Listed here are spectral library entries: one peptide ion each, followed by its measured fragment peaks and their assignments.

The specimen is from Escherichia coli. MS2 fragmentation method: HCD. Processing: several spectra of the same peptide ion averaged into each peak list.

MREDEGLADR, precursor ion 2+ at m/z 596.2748
84.045 50 imm E-H2O
84.081 188
86.097 385 imm L/I
101.071 57
102.055 43 imm E
104.053 192 imm M
110.072 312
112.087 112 imm R-NH3
113.071 31
115.087 60
116.071 41
120.081 72
129.102 339
129.112 16 imm R
130.086 97
131.118 81
133.061 33
136.076 589
141.102 223
147.113 159
157.109 46 y1-H2O
158.056 21
158.092 98 y1-NH3
169.097 283
171.113 19
175.119 999 y1
181.097 273
185.165 32
186.087 73
186.124 33
197.128 38
200.139 29
201.123 79
209.104 47
214.155 23
223.627 83
225.124 47
242.150 101 int GLA
268.165 129
271.122 164 b2-NH3
273.118 74 y2-NH3
275.103 75
285.156 36
288.149 64 b2
290.146 40 y2
292.129 271
301.129 83
331.220 73
344.157 56 y3-NH3
361.184 63 y3
362.165 63
400.163 28 b3-NH3
428.237 67
450.221 73
489.242 40
505.246 81
505.741 109
512.258 56
522.239 61 y9-NH3^2
531.297 226
531.811 600
532.219 245 b4
578.262 81
579.252 54
587.267 92 precursor-H2O^2
587.349 394
587.763 136 precursor-NH3^2
642.313 40
660.331 232 y6
661.251 64
702.834 87
718.290 96
729.334 43
759.377 69
775.358 79 y7
785.353 144
786.356 247
803.371 48 a7
831.365 101 b7
849.352 45
886.390 38 y8-H2O
898.437 143
899.440 398
902.406 87 b8
904.400 182 y8
950.397 168
1010.468 42
1017.430 346 b9
1035.437 55
1043.469 46 y9-NH3
Probability: 0.99

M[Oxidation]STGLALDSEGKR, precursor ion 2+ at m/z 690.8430
101.071 576
110.071 122
112.087 49 imm R-NH3
120.081 76
129.066 48
129.102 341
130.086 89
133.061 64
136.076 88
143.081 70
143.117 53 int GL-CO
147.113 193
153.066 55
158.092 74 y1-NH3
169.097 50
171.076 85 b2-CH4SO
171.113 49 int GL
175.119 688 y1
186.123 32 int GK
187.107 109
189.070 68
197.128 73
200.139 70
201.123 68
207.080 225 a2
215.102 170
216.098 51
217.064 148 b2-H2O
218.150 129
226.119 43
228.134 85
235.075 562 b2
242.150 79 int GLA
244.092 300
272.161 38 int TGL
276.134 106
299.171 74
311.135 37
317.218 269
318.112 106 b3-H2O
336.122 57 b3
341.182 41
343.161 552
359.191 91 int STGL
360.197 250
360.236 129 y3
375.135 95 b4-H2O
375.201 885
393.142 116 b4
428.250 126
438.231 62 y8^2
442.227 54 b5-CH4SO
445.277 168
460.219 60
474.273 253
478.232 122
489.280 145 y4
523.282 62 y10^2
559.255 56 b6-H2O
564.803 174 y11-H2O^2
573.810 128 y11^2
576.310 457 y5
608.315 79 y12-H2O^2
658.843 343 precursor-CH4SO^2
672.332 204 b7-H2O
672.825 48
673.313 234
681.836 143 precursor-H2O^2
804.420 598 y7
859.394 261
860.389 425
875.458 999 y8
923.393 228
924.392 500
988.542 220 y9
1045.564 602 y10
1146.612 297 y11
1147.600 105 y11+i
1233.637 103 y12
Probability: 0.99